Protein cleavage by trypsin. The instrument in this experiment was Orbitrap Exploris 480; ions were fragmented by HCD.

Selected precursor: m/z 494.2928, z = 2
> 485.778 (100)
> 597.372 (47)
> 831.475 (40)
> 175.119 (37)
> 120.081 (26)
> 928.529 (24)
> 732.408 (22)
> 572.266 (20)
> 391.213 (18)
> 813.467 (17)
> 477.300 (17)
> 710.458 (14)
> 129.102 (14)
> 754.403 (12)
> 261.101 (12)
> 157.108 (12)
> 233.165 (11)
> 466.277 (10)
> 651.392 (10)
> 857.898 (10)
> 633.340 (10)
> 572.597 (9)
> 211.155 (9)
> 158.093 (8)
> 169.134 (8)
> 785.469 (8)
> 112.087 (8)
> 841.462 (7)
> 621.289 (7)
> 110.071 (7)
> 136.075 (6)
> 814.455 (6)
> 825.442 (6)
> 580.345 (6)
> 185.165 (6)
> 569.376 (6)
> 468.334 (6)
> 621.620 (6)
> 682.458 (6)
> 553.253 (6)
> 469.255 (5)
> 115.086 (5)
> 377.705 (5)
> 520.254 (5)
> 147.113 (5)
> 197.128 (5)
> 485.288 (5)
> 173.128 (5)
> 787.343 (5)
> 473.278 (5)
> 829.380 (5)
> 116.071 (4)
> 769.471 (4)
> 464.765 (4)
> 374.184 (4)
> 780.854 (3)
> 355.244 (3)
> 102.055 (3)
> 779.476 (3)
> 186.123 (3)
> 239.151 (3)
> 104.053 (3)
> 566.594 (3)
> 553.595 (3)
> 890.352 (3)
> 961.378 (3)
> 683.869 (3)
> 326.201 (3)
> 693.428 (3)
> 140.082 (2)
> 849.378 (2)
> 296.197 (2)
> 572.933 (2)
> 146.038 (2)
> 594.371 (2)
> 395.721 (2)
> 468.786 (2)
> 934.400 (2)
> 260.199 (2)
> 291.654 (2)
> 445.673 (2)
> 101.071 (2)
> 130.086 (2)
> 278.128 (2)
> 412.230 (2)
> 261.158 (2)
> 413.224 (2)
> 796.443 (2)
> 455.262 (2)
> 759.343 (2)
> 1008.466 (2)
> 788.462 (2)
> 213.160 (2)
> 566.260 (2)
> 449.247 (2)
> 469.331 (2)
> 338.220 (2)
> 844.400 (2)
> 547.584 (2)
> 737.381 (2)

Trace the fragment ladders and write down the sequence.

The precursor at m/z 494.2928, charge 2+, has a neutral mass of 986.571 Da.

y ladder, starting at 19.018 for water plus a proton, read from the C-terminus:
y1 175.119: +156.101 = R
y2 278.128: +103.009 = C
y3 391.213: +113.085 = L/I
y4 520.254: +129.041 = E
y5 633.340: +113.086 = L/I
y6 732.408: +99.068 = V
y7 831.475: +99.067 = V
Whole peptide (MH+) minus the last y ion: 156.10 = R

We read the b series from the N-terminus, starting from a proton (1.007):
b(n) 355.244: +354.237 = residues not identified by this step
b(n) 468.334: +113.090 = L/I
b(n) 597.372: +129.038 = E
b(n) 710.458: +113.086 = L/I
b(n) 813.467: +103.009 = C
From the final b ion to the whole peptide (MH+ minus water): 156.10 = R

Sequence matched: RVVLEICR (theoretical mass 986.570 Da). These steps cannot tell L from I.

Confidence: 0.99
Identified fragments: precursor-NH3^2 = 485.778; b5 = 597.372; y7 = 831.475; y1 = 175.119; y6 = 732.408; y3 = 391.213; b7 = 813.467; b6 = 710.458; y2-NH3 = 261.101; y1-H2O = 157.108; y5 = 633.340; y1-NH3 = 158.093; a7 = 785.469; Imm-R-NH3 = 112.087; y7-NH3 = 814.455; b5-NH3 = 580.345; int. VL-CO = 185.165; a5 = 569.376; b4 = 468.334; a6 = 682.458; y4 = 520.254; precursor-H2O^2 = 485.288; y3-NH3 = 374.184; b3 = 355.244; Imm-E = 102.055; b2-NH3 = 239.151; b6-NH3 = 693.428; y2 = 278.128; b7-NH3 = 796.443; int. VL = 213.160; b3-NH3 = 338.220
Likely interfering peptide: IFGPTRDMECACGKYKR, 4+, precursor 494.49. Ions: b2 = 261.158; y3 = 466.277; y4 = 594.371; y5 = 651.392; y6 = 754.403; y7 = 825.442